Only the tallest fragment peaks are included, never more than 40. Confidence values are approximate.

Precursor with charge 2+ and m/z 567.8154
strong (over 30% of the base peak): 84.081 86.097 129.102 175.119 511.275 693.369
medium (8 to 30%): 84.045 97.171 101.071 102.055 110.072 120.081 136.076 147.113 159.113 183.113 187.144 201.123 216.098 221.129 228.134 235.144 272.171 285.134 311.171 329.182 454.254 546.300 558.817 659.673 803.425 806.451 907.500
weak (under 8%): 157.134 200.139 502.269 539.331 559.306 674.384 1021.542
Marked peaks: 84.045 immonium Q-NH3, 84.081 immonium K-NH3, 86.097 immonium L/I, 101.071 immonium Q, 120.081 immonium F, 175.119 y1, 200.139 a2, 216.098 NT internal, 228.134 b2, 311.171 b3-H2O, 329.182 b3, 454.254 y7++, 502.269 y8-H2O++, 511.275 y8++, 546.300 y4, 558.817 p-H2O++, 559.306 p-NH3++, 693.369 y5, 806.451 y6, 907.500 y7, 1021.542 y8
Hits:
- INTLFQKDR (prob. 0.99)
PTMs: none | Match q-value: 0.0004 | Source protein: Pre-mRNA-processing-splicing factor 8 (Prp8, A1Z8U0) | Precursor neutral mass: 1133.616 Da | Order taken from the database: Q6-D8

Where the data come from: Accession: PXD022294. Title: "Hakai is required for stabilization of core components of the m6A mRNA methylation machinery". The sample under study is from Drosophila melanogaster. Sample details: strain: S2R+; material: cells; genotype: control knockdown (lacZ dsRNA). Proteolysis was carried out with trypsin. Acquisition: HCD on Q Exactive Plus.